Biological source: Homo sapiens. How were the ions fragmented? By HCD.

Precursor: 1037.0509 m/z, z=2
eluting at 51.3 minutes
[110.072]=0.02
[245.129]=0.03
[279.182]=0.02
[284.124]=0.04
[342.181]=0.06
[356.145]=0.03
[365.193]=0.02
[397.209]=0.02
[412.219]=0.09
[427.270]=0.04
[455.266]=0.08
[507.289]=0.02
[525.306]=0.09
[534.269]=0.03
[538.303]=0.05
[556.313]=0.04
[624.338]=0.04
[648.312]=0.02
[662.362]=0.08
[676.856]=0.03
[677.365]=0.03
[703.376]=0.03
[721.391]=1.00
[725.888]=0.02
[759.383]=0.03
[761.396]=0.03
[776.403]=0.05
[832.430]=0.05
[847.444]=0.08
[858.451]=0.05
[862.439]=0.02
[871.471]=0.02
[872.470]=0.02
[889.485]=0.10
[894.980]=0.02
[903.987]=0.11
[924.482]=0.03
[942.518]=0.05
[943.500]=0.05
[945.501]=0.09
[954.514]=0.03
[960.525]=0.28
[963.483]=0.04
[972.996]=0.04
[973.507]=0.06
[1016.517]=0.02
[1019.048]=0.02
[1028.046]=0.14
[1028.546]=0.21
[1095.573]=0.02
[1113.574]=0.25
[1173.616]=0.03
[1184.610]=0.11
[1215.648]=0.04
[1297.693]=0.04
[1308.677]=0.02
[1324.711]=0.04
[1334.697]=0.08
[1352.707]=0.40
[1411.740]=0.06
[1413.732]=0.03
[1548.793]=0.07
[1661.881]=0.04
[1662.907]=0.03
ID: KPADLHNLAPGTHPPFLTF
Confidence: 0.99
Mods: none; Molecular formula: C98H145N25O25; Calculated monoisotopic mass: 2072.0843 Da; Explained intensity: 89%; Cleavages seen: 15 of 18; Residues whose order the peaks leave open: A3-D4, G11-T12, P15-F16
Peak identities: imm H at 110.072; int. PF at 245.129; b3-H2O at 279.182; int. PAD at 284.124; int. PPF at 342.181; int. LHN at 365.193; int. PADL at 397.209; b4 at 412.219; int. PPFL at 455.266; b5-H2O at 507.289; b5 at 525.306; int. PADLH at 534.269; int. PPFLT at 556.313; y5 at 624.338; int. PADLHN at 648.312; b6 at 662.362; b13++ at 676.856; y6-H2O at 703.376; y6 at 721.391; b7-NH3 at 759.383; b7 at 776.403; b16++ at 847.444; y7 at 858.451; b8-H2O at 871.471; b8-NH3 at 872.470; b8 at 889.485; b17-H2O++ at 894.980; b17++ at 903.987; y17++ at 924.482; b9-H2O at 942.518; b9-NH3 at 943.500; b18-H2O++ at 945.501; b18++ at 954.514; b9 at 960.525; y18++ at 972.996; y9 at 1016.517; prec-H2O++ at 1028.046; prec-NH3++ at 1028.546; y10 at 1113.574; y11 at 1184.610; b12 at 1215.648; y12 at 1297.693; a13 at 1324.711; b13-H2O at 1334.697; b13 at 1352.707; y13 at 1411.740; y14 at 1548.793; y15 at 1661.881